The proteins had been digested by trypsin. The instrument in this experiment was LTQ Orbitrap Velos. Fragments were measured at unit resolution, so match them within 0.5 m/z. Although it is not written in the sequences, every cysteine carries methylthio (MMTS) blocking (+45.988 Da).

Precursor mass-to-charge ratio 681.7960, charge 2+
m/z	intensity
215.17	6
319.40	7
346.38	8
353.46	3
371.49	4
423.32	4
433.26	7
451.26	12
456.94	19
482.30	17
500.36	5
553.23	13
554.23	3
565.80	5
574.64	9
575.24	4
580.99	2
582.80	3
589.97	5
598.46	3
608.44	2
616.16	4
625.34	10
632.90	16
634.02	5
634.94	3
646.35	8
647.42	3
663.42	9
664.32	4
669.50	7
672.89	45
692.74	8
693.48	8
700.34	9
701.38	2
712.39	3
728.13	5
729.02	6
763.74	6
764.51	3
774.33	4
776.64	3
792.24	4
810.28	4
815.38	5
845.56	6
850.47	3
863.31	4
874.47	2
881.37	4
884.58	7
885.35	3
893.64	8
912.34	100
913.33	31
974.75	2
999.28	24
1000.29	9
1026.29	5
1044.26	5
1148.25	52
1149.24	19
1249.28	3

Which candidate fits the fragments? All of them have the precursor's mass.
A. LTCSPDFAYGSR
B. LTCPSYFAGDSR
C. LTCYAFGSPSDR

A
b and y ions matched: 19 for A, 9 for B and 8 for C.

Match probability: 99%
Fragment matches: y4 (482.30); y5 (553.23); y6 (700.34); y7 (815.38); y8 (912.34); y8(2+) (456.94); y9 (999.28); y9(2+) (500.36); y10 (1148.25); y10(2+) (574.64); y11(2+) (625.34); b2 (215.17); b4 (451.26); b6 (663.42); b7 (810.28); b8 (881.37); b9 (1044.26); b4-H2O (433.26); b7-H2O (792.24); b8-H2O (863.31); b9-H2O (1026.29); a4 (423.32); precursor-H2O(2+) (672.89); y5+i (554.23); b6+i (664.32); y6+i (701.38); y8+i (913.33); y9+i (1000.29); y10+i (1149.24)